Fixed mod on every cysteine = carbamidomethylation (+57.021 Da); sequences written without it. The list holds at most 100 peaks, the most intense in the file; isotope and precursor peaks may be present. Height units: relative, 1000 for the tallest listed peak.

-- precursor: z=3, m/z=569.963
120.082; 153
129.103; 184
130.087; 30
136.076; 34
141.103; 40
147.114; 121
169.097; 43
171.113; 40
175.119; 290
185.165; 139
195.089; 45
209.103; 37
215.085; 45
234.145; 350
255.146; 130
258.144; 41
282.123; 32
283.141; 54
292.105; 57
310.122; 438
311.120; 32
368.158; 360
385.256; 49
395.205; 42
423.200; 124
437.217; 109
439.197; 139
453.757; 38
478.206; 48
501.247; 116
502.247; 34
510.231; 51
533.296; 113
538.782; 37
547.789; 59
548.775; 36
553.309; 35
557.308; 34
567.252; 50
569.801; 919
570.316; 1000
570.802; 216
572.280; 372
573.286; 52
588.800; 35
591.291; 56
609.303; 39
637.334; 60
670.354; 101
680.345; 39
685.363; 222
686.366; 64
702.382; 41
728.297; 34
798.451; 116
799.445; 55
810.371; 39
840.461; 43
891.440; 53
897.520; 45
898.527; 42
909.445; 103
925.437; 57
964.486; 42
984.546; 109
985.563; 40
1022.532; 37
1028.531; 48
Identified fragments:
y1-H2O 129.103
y1-NH3 130.087
y1 147.114
y2 234.145
y5-H2O^2 258.144
a3 282.123
b3-H2O 292.105
a4 395.205
b4 423.200
int. HALD 437.217
b5 510.231
y5 533.296
b6 567.252
y6 670.354
b7 680.345
y8 840.461
b10 925.437
y10 1028.531
Call: DGHLSGISTGIHALDSK, probability 99%
Modified residues: none; Formula: C72H118N22O26; Intensity explained: 20%; Backbone bonds with an ion: 10 of 16; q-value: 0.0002; Source protein: Replicative DNA helicase (dnaB, Q57ER7); Precursor neutral mass: 1706.867 Da; Residues whose order the peaks leave open: D1-L4, S8-T9, A13-D15

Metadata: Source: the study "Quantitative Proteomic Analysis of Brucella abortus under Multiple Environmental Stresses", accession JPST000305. Sampled organism(s): Brucella abortus. Experimental condition: strain: 104-M; material: cells. The digestion used trypsin. These spectra were measured on Q Exactive.